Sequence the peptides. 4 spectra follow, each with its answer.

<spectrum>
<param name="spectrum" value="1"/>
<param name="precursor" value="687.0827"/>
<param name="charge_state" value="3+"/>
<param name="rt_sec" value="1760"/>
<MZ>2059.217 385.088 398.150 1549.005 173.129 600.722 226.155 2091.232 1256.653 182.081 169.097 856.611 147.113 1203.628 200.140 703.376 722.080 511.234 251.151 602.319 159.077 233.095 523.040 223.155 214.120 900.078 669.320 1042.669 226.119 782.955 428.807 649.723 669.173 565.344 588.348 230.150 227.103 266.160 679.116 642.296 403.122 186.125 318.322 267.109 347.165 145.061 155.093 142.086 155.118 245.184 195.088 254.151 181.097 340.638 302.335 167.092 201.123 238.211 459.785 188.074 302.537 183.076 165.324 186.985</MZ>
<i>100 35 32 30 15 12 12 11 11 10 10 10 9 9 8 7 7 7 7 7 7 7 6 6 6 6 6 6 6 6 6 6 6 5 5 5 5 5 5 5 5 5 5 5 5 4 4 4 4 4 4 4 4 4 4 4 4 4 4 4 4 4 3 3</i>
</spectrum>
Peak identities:
233.095	a2
245.184	y2
398.150	b3
428.807	y7(2+)
511.234	b4
602.319	b10(2+)
856.611	y7
900.078	y15(2+)
1042.669	y9
1203.628	b10
1549.005	y13
Suggested sequence: MEHIHKLKADKARKKLL 90%
Mass error: +0.7 ppm | Intensity explained: 22% | Backbone bonds with an ion: 6 of 16 | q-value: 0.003 | Taxon: Homo sapiens

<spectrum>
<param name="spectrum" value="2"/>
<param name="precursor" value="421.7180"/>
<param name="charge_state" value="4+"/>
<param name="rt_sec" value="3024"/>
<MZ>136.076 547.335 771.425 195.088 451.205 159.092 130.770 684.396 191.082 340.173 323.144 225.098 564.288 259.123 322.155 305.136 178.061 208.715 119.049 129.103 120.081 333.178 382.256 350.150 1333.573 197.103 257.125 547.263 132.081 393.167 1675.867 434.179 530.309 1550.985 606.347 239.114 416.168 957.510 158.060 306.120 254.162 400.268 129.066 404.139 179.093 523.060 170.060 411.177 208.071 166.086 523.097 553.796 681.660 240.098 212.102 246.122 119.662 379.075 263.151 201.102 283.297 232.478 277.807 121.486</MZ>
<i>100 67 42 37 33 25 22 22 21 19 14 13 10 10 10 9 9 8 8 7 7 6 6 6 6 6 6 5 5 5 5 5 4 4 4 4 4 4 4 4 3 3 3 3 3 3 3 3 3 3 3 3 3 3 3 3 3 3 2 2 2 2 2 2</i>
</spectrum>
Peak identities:
120.081	immonium F
136.076	immonium Y
159.092	immonium W
166.086	y1
195.088	b2
197.103	internal-SH-CO
225.098	internal-SH
254.162	internal-PR
257.125	internal-QQ
305.136	b3-H2O
306.120	b3-NH3
322.155	internal-YW-CO
323.144	b3
350.150	internal-YW
382.256	internal-PRK
393.167	internal-WSH-H2O
411.177	internal-WSH
434.179	b4-NH3
451.205	b4
530.309	y4-NH3
547.263	b5-NH3
547.335	y4
564.288	b5
684.396	y5
771.425	y6
957.510	y7
Suggested sequence: GHQQLYWSHPRKF 99%
Mass error: -0.1 ppm | Intensity explained: 69% | Backbone bonds with an ion: 9 of 12 | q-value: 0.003 | Taxon: Homo sapiens

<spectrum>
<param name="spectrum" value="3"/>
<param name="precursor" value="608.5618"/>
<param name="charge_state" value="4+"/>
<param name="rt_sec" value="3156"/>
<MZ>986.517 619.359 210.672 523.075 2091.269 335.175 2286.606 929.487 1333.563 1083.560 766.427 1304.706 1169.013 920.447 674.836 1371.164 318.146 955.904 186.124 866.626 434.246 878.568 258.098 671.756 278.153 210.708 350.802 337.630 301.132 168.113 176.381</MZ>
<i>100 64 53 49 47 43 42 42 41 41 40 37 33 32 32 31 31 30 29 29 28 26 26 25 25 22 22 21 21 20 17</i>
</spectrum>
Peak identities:
186.124	internal-GK
278.153	y2
301.132	internal-YH
318.146	y3-NH3
335.175	y3
434.246	y4
619.359	y6
674.836	b10(2+)
766.427	y7
920.447	b7
929.487	y8
986.517	y9
1083.560	y10
Suggested sequence: HHRINFDKYHPGYFGKVGMK 90%
Mass error: +0.5 ppm | Intensity explained: 48% | Backbone bonds with an ion: 9 of 19 | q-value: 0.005 | Taxon: Homo sapiens

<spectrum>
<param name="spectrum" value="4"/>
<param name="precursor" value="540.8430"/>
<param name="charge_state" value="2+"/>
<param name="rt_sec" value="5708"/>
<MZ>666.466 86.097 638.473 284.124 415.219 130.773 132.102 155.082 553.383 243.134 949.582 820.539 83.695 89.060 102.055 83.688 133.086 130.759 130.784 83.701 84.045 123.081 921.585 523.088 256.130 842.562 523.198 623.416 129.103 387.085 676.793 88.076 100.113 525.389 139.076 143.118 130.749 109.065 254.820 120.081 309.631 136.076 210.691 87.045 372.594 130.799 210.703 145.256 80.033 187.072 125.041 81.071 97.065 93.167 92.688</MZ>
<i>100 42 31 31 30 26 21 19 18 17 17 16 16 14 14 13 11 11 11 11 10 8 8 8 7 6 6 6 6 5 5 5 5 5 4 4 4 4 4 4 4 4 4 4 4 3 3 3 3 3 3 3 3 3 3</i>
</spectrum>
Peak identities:
84.045	immonium E-H2O
86.097	immonium L/I
102.055	immonium E
132.102	y1
143.118	a2
155.082	internal-PG
187.072	internal-GE
243.134	y2-H2O
284.124	internal-PGE
415.219	y4
525.389	a5
553.383	b5
638.473	a6
666.466	b6
820.539	b8
921.585	a9
949.582	b9
Suggested sequence: AVRLLLPGEL 85%
Mass error: +1.1 ppm | Intensity explained: 61% | Backbone bonds with an ion: 4 of 9 | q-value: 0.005

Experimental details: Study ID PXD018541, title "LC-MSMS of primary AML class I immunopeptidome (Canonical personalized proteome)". Biological source: Homo sapiens. A protease was not used on the sample before the peptides were measured. Acquisition instrument: Q Exactive HF.